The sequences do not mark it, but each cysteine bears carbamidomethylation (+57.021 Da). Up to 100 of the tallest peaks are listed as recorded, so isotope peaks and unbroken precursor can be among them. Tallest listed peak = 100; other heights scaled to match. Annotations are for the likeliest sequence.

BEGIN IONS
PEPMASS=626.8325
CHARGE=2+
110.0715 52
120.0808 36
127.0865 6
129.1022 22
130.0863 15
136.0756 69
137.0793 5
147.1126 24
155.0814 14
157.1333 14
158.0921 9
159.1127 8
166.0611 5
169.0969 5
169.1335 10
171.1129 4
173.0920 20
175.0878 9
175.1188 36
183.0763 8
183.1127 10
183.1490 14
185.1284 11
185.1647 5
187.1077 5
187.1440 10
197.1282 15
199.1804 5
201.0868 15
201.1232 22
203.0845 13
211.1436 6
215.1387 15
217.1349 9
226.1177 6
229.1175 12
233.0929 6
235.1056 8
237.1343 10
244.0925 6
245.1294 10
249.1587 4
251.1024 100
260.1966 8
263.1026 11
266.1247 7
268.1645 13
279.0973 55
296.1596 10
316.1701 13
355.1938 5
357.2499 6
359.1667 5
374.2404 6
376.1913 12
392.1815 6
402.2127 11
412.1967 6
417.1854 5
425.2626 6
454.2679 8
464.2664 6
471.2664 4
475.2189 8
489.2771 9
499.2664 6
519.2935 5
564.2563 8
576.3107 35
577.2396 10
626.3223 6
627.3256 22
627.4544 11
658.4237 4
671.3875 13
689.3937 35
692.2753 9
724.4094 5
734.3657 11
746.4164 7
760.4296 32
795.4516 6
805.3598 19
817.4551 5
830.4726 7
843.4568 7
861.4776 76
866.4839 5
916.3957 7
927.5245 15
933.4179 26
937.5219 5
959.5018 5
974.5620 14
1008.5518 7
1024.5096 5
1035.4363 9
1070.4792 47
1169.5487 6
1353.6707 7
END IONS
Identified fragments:
y1 +R 175.12
y3 +SN 376.19
y4 +L 489.28
y5 +S 576.31
y6 +L 689.39
y7 +A 760.43
y8 +T 861.48
y9 +I 974.56
b2 +DY 279.10
b3 +I 392.18
y1-NH3 158.09
y3-NH3 359.17
y4-H2O 471.27
y6-H2O 671.39
b4-H2O 475.22
a2 251.10
Imm-Y 136.08
Imm-Y iso1 137.08
Top hit: DYITALSLSNR
Est. probability: 99%
Modifications: none
Molecular formula: C54H89N15O19
Calculated monoisotopic mass: 1251.6459 Da
Explained intensity: 37%
Residues the ladder does not order: D1-Y2, S9-N10

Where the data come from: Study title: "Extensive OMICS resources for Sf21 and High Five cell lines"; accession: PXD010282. Species listed for the study: Spodoptera frugiperda and Trichoplusia ni. Sample conditions: strain: Sf21; material: cells; extract: tryptic peptides, high pH reversed-phase prefractionated; method: MaxQuant Andromeda peak list, HCD FTMS. The digestion used trypsin. Charge deconvolution was applied to those fragments whose charge was readable.